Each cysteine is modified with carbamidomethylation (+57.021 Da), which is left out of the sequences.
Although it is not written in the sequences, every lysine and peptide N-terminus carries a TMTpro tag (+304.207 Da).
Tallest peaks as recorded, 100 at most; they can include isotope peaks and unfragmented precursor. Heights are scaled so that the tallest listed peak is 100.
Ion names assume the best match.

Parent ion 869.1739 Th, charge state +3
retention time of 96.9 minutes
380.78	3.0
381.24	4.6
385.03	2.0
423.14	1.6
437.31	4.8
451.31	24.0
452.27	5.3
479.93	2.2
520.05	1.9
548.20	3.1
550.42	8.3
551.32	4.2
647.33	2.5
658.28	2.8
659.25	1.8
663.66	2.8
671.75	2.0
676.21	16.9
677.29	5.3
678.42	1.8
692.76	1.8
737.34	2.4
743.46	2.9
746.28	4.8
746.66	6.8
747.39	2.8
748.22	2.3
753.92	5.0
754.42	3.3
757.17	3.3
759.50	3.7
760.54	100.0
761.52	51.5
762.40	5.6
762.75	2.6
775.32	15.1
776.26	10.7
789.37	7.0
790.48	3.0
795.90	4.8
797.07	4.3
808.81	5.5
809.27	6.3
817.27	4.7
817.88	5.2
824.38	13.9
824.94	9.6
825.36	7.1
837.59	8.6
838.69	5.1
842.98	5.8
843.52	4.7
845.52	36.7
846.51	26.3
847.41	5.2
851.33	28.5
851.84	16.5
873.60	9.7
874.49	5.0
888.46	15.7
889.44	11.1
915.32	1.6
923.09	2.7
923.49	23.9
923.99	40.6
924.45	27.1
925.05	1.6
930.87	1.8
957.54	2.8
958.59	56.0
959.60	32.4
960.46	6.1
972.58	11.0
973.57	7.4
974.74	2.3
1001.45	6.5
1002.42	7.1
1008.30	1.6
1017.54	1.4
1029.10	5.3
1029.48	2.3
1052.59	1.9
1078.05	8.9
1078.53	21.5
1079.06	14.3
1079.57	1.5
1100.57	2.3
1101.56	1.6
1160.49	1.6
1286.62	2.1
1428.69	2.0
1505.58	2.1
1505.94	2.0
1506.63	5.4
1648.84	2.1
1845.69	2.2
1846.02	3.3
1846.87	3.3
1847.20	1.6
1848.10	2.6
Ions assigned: y4 2+ at 380.78, y5 2+ at 437.31, y1 at 451.31, y1 isotope at 452.27, b3 at 548.20, y2 at 550.42, b4 at 647.33, y4-NH3 at 743.46, y4 at 760.54, y4 isotope at 761.52, y12 2+ at 824.38, b6 at 845.52, y5 at 873.60, y5 isotope at 874.49, b15 2+ at 923.99, b7 at 958.59, b7 isotope at 959.60, y6 at 972.58, y6 isotope at 973.57, b18 2+ at 1078.05, b15 at 1846.02, b15 isotope at 1846.87
Top hit: AGDVVVLPDDGYQVLPLVK
Posterior probability: 99%
Close rivals: none
Mods: only the fixed ones
Calculated mass: 2604.5024 Da
Precursor mass error: -1.0 ppm
Share of listed intensity explained: 48%
Species: Streptomyces formicae
Stretches of unproven order: A1-D3, P8-Q13, P16-L17

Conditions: The origin of the sample is Streptomyces formicae. Protease used: trypsin. Spectra were acquired by CID fragmentation; the instrument was Orbitrap Eclipse. The fragment scans are low resolution (about ±0.5 m/z).